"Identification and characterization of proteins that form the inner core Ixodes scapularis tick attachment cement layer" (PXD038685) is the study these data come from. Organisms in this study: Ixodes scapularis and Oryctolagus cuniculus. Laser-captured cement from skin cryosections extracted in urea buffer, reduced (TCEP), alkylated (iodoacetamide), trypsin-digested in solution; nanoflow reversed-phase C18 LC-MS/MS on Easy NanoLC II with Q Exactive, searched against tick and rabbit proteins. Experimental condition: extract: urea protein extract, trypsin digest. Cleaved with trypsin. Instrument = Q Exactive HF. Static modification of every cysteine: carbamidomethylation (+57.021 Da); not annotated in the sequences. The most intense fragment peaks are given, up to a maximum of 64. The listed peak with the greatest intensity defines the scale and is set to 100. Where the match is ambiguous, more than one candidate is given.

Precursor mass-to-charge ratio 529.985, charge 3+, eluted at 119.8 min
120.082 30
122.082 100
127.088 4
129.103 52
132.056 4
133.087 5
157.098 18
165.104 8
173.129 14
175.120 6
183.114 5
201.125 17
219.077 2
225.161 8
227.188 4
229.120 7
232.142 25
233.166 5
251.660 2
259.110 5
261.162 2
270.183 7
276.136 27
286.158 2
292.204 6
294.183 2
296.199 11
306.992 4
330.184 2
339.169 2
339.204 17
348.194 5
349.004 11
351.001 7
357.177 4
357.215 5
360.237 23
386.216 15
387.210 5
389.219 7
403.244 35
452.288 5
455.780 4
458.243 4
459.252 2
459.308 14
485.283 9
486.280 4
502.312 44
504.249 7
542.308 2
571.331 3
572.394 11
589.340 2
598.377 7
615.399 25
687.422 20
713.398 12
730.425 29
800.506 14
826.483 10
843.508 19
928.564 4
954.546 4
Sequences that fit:
1. GVLSIFQLDLVK(+43.01)GR (90%)
Modifications: carbamylation on K12
Calculated monoisotopic mass: 1586.9144 Da
Explained intensity: 61%
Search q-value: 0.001
Fragment annotation: 129.103 a2 | 502.312 y4 | 403.244 y3 | 120.082 immonium F | 730.425 y6 | 276.136 internal-FQ | 232.142 y2 | 615.399 y5 | 843.508 y7 | 157.098 b2 | 201.125 internal-LS | 339.204 b4-H2O | 386.216 y3-NH3 | 173.129 internal-LS-CO | 713.398 y6-NH3 | 826.483 y7-NH3 | 485.283 y4-NH3 | 598.377 y5-NH3 | 270.183 b3 | 504.249 internal-FQLD | 389.219 internal-IFQ | 229.120 internal-LD | 175.120 y1 | 233.166 internal-IF-CO | 357.215 b4 | 348.194 internal-SIF | 183.114 internal-LS-H2O | 452.288 b5-H2O | 954.546 y8-NH3 | 357.177 internal-QLD | 261.162 internal-IF | 251.660 y4++ | 330.184 internal-SIF-H2O